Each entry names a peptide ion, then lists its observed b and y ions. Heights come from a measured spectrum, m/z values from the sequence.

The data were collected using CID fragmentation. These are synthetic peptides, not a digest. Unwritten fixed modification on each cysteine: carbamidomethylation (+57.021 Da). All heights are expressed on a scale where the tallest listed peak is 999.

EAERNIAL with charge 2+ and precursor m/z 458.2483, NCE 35
132.102 95 y1
201.087 32 b2
203.139 507 y2
300.640 16 b5++
316.223 16 y3
357.182 222 b6++
392.701 999 b7++
430.266 63 y4
486.231 16 b4
586.367 48 y5
600.274 32 b5
713.358 412 b6
715.410 63 y6
784.395 444 b7

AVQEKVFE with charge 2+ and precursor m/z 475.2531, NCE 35
148.060 80 y1
171.113 150 b2
295.129 220 y2
299.171 100 b3
390.200 999 y6++
394.197 20 y3
401.727 30 b7++
428.214 40 b4
439.735 50 y7++
522.292 60 y4
556.309 40 b5
651.335 280 y5
655.377 220 b6
779.393 579 y6
802.446 260 b7

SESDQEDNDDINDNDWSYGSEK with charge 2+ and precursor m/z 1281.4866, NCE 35
420.209 180 y4
547.199 30 b5
583.272 180 y5
670.304 549 y6
676.242 50 b6
791.269 130 b7
856.384 390 y7
905.312 20 b8
943.869 20 y16++
971.411 200 y8
1008.391 40 y17++
1020.339 130 b9
1072.420 120 y18++
1085.453 420 y9
1129.933 30 y19++
1135.366 400 b10
1173.449 200 y20++
1200.480 390 y10
1237.971 470 y21++
1248.450 270 b11
1314.523 999 y11
1362.493 50 b12
1427.607 340 y12
1477.520 190 b13
1542.634 310 y13
1591.563 30 b14
1657.661 230 y14
1706.590 140 b15
1771.704 160 y15
1886.731 160 y16
1892.669 140 b16
1979.701 80 b17